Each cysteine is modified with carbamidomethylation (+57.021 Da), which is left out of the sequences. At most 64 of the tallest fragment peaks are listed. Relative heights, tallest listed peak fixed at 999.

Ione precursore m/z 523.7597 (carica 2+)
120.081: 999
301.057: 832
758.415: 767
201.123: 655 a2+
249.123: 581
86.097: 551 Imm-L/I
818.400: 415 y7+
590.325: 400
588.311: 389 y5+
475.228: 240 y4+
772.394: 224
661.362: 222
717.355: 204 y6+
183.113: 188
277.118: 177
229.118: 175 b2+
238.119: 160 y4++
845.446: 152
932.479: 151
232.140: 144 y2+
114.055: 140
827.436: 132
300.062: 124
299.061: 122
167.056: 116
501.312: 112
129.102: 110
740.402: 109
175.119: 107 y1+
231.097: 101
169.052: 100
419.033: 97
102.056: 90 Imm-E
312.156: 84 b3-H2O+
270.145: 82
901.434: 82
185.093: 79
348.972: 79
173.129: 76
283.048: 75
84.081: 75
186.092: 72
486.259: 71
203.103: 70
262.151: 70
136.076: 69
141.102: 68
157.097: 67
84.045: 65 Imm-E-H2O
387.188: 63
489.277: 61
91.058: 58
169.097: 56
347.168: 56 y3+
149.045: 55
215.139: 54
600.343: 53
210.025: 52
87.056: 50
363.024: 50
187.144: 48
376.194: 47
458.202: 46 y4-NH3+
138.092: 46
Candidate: DLTEIQDGR, 99%
Elemental formula: C42H71N13O18; Error: +0.8 ppm; Cleavages seen: 7 of 8; Order not fixed by the main ion series: D1-L2

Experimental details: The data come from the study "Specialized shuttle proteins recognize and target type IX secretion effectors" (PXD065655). Sampled organism(s): Flavobacterium johnsoniae. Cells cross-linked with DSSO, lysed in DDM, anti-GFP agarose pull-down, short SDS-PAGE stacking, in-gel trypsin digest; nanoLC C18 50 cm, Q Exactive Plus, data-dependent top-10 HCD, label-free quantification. Experimental condition: strain: CJ1827 (streptomycin-resistant derivative of ATCC 17061); material: cell lysate; medium: Casitone Yeast Extract (CYE); extract: anti-GFP co-immunoprecipitation after DSSO cross-linking. Protease used: trypsin. The mass spectrometer was Q Exactive Plus. Fragments with a clear isotope pattern were recalculated as singly charged ions.